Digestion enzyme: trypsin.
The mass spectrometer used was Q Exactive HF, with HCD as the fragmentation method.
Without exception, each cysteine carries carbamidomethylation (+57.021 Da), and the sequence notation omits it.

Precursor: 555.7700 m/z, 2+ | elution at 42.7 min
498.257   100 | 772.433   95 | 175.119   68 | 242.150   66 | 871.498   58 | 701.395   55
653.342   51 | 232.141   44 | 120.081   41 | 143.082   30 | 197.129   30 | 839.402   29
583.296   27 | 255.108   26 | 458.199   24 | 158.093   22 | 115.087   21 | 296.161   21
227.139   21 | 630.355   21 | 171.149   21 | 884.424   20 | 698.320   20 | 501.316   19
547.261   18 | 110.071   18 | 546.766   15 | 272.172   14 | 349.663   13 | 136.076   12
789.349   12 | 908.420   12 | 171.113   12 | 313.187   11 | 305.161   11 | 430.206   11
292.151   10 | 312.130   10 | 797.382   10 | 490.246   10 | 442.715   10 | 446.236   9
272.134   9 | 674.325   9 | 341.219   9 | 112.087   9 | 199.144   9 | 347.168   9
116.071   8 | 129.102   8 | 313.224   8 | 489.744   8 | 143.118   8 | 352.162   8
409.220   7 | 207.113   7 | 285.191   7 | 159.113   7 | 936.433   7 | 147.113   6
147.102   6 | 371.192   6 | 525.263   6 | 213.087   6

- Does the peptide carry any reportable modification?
  No, nothing to report.

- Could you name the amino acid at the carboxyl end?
  Arginine (R)

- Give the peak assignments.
  y1: 175.119
y3: 409.220
y5: 653.342
y7: 839.402
y8++: 498.257
b2: 272.134
b4: 458.199
b7: 789.349
y1-NH3: 158.093
y2-NH3: 305.161
y8-NH3++: 489.744
b2-NH3: 255.108
b3-NH3: 312.130
a4: 430.206
p-H2O++: 546.766
p-NH3++: 547.261
immonium R-NH3: 112.087
immonium F: 120.081
y8-NH3++ iso1: 490.246

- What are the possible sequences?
  DRGEPFSFR
Match probability: 99%